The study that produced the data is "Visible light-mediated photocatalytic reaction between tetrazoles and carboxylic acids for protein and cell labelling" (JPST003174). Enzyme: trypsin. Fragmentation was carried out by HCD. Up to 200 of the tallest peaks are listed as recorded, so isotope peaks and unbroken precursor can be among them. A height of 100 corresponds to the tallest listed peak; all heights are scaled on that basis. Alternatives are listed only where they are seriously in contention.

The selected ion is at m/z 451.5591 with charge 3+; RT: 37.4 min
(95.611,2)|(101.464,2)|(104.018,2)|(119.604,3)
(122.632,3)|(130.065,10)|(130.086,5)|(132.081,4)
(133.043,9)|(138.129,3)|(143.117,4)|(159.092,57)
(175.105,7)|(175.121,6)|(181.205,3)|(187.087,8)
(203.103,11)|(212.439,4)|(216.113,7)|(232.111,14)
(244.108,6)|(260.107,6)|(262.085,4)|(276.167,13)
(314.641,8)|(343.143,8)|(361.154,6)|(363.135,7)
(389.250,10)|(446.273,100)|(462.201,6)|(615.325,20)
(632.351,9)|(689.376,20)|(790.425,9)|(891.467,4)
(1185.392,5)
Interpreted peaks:
y1 +R 175.121
y2 +T 276.167
y3 +L 389.250
y4 +G 446.273
y5 +W 632.351
y6 +G 689.376
y7 +T 790.425
y8 +T 891.467
b2 +TT 203.103
b3 +C[Carbamidomethyl] 363.135
b4 +V 462.201
y5-NH3 615.325
a2 175.105
GW-CO internal 216.113
C[Carbamidomethyl]V-CO internal 232.111
GW internal 244.108
C[Carbamidomethyl]V internal 260.107
TC[Carbamidomethyl] internal 262.085
TC[Carbamidomethyl]V-H2O internal 343.143
TC[Carbamidomethyl]V internal 361.154
C(cam) immonium 133.043
W immonium 159.092
Peptide candidates:
  TTC[Carbamidomethyl]VTTGWGLTR (prob. 99%)
PTMs: carbamidomethylation on C3 | Molecular formula: C57H93N17O19S | Calculated monoisotopic mass: 1351.6554 Da | Mass error: +0.0 ppm | Matched intensity: 83% | Backbone bonds with an ion: 10 of 11 | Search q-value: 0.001 | Residues whose order the peaks leave open: none